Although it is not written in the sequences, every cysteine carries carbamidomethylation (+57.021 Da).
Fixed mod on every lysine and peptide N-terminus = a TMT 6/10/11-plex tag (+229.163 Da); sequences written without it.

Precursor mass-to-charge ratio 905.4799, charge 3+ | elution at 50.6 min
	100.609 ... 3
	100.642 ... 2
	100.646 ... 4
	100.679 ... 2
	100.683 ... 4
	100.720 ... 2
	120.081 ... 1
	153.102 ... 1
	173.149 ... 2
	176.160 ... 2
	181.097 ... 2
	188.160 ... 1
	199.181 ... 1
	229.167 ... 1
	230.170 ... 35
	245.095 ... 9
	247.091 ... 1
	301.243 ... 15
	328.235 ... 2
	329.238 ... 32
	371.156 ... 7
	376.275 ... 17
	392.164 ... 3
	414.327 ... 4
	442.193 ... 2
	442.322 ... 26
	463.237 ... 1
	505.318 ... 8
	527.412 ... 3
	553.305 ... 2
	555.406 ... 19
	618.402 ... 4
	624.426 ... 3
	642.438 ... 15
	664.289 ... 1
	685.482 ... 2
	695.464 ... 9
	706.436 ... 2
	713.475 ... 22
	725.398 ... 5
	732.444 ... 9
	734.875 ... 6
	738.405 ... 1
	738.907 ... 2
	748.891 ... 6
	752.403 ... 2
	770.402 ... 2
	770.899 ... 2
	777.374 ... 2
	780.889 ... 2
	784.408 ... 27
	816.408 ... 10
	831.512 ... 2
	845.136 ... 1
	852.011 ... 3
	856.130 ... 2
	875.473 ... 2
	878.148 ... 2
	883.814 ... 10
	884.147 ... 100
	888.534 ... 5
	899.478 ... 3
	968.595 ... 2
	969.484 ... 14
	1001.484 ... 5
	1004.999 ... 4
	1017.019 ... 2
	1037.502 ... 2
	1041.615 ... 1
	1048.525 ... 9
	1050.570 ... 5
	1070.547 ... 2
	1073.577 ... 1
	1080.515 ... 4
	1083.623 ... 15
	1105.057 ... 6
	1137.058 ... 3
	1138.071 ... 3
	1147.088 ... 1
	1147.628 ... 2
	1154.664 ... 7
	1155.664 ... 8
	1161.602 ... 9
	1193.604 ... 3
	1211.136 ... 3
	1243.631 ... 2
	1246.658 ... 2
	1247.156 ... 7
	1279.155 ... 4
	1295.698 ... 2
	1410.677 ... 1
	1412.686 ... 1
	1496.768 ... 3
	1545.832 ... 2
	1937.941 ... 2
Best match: no peptide assigned

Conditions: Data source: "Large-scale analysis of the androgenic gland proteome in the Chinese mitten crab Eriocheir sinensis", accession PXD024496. Source organism: Eriocheir sinensis. The sample: material: androgenic gland. The digestion used trypsin. Spectra were recorded on Q Exactive HF using HCD fragmentation.